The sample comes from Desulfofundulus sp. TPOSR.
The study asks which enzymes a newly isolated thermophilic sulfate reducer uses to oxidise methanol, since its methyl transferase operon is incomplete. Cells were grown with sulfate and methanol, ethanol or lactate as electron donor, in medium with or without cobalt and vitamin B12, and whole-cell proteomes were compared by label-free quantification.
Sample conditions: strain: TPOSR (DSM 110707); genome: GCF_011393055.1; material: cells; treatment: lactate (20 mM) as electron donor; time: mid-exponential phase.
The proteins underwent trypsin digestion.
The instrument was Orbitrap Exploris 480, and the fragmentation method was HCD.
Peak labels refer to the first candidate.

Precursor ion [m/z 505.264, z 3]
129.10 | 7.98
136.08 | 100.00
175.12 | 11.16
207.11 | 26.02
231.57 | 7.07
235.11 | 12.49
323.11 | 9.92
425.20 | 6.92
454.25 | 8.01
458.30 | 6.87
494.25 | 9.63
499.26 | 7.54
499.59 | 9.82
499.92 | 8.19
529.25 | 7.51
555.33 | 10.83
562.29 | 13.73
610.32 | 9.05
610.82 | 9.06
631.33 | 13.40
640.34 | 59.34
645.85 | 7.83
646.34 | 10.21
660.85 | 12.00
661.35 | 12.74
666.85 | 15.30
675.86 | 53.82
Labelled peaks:
ion	m/z
immonium Y	136.08
y1	175.12
a2	207.11
b2	235.11
y4	458.30
precursor-H2O³⁺	499.26
precursor-NH3³⁺	499.59
y5-NH3	555.33
y10²⁺	562.29
y12-H2O²⁺	631.33
y12²⁺	640.34
y13-H2O²⁺	666.85
y13²⁺	675.86
Plausible peptides:
1. YAGVSELLANALVR plus a calcium ion in place of two protons (+37.947 Da), site not determined (30%)
Measured neutral mass: 1512.770 Da